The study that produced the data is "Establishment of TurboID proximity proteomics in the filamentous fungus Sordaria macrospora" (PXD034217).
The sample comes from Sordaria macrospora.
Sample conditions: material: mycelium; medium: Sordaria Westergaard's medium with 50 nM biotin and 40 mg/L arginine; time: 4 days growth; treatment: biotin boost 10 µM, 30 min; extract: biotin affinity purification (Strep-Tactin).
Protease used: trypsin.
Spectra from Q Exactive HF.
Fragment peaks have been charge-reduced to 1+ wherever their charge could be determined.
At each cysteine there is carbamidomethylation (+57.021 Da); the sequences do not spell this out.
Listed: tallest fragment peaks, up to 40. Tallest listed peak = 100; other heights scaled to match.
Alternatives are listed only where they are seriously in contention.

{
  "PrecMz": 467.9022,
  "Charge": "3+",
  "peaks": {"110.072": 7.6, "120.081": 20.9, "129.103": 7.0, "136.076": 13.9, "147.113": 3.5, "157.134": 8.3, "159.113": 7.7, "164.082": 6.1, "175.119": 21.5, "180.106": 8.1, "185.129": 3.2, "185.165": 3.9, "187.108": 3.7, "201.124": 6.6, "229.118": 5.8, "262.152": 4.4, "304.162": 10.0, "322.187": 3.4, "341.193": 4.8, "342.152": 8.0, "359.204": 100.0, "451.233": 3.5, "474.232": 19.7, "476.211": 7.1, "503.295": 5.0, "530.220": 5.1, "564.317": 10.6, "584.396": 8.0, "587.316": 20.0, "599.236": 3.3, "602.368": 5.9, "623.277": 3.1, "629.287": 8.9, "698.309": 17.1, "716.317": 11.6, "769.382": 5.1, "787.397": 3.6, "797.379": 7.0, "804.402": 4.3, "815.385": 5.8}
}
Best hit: FGHMGVSVLDPSR
Confidence in the match: 0.99
PTMs: none | Monoisotopic mass: 1400.6871 Da | Intensity explained: 70% | Backbone bonds with an ion: 8 of 12 | Species: Sordaria macrospora | Observed mass: 1400.685 Da
Interpreted peaks: y3 = 359.204, y1 = 175.119, immonium F = 120.081, y5 = 587.316, y4 = 474.232, b7-H2O = 698.309, b7 = 716.317, b6 = 629.287, y3(2+) = 180.106, int VS-CO = 159.113, immonium H = 110.072, b8-H2O = 797.379, int LD-CO = 201.124, int LD = 229.118, b8 = 815.385, b5 = 530.220, y3-H2O = 341.193, y2 = 262.152, int VS = 187.108, a8 = 787.397